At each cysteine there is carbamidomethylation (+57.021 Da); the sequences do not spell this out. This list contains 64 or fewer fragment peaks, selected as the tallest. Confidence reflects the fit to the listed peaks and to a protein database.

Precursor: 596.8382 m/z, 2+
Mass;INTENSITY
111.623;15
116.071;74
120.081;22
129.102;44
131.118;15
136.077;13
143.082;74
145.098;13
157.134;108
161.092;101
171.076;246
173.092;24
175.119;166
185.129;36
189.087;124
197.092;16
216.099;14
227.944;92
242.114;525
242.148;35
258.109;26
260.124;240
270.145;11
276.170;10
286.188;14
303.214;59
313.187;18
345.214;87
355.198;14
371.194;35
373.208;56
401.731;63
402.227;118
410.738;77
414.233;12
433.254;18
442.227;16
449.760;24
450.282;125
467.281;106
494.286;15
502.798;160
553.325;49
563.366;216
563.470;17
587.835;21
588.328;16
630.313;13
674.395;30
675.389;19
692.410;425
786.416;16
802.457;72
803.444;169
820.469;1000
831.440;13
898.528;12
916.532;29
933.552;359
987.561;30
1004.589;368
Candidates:
1) STAIQELFKR, probability 99%
Mods: none
Molecular formula: C53H89N15O16
Theoretical neutral mass: 1191.6612 Da
Error: +0.6 ppm
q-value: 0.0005
Cleavage: one end was not made by the enzyme
Assignments:
120.08,imm. F
145.10,int. TA-CO
157.13,int. AI-CO
161.09,a2
171.08,b2-H2O
173.09,int. TA
175.12,y1
185.13,int. AI
189.09,b2
242.11,b3-H2O
242.15,int. IQ
258.11,int. QE
260.12,b3
276.17,int. FK
286.19,y2-NH3
303.21,y2
313.19,int. AIQ
345.21,a4
355.20,b4-H2O
371.19,int. IQE
373.21,b4
401.73,y6-H2O^2
402.23,y6-NH3^2
410.74,y6^2
414.23,int. TAIQ
433.25,y3-NH3
442.23,int. AIQE
450.28,y3
467.28,y7^2
494.29,y8-NH3^2
502.80,y8^2
553.33,y9^2
563.37,y4
587.84,precursor-H2O^2
588.33,precursor-NH3^2
630.31,b6
674.40,y5-H2O
675.39,y5-NH3
692.41,y5
802.46,y6-H2O
803.44,y6-NH3
820.47,y6
916.53,y7-NH3
933.55,y7
987.56,y8-NH3
1004.59,y8

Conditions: The study covers Mus musculus and Heterocephalus glaber. Conditions of this sample: extract: in-gel tryptic digest. Digestion was done with trypsin. The instrument in this experiment was Orbitrap Exploris 480; ions were fragmented by HCD.